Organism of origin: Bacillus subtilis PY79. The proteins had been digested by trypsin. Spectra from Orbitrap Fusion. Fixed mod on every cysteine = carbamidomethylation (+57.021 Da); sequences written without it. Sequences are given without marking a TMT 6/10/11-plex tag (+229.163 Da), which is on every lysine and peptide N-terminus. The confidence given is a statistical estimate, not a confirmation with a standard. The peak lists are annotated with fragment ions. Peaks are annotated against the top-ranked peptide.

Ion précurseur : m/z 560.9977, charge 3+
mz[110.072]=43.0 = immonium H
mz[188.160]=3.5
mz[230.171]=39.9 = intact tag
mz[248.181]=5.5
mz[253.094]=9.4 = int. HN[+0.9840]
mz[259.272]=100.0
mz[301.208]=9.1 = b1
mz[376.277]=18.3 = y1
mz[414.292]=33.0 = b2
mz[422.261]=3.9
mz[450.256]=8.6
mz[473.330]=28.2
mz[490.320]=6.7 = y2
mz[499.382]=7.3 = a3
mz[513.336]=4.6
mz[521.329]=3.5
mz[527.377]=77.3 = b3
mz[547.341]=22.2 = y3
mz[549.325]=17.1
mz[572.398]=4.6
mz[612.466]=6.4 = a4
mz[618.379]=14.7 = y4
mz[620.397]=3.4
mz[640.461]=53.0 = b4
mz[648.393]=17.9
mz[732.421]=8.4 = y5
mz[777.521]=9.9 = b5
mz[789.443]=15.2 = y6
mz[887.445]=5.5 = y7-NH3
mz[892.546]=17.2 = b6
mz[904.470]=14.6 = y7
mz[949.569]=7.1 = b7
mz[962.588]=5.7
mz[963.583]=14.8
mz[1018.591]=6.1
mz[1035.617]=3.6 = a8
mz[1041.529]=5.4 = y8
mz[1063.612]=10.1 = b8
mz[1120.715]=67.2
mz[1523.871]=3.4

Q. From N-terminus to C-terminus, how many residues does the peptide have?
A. 12 residues.

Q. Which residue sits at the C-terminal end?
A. Lysine, written K.

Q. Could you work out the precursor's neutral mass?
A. It comes to 1679.971 Da, via (m/z − 1.00728) × 3.

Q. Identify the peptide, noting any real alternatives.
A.
1. ALLIHN[+0.9840]GNAGNK - very high, 99%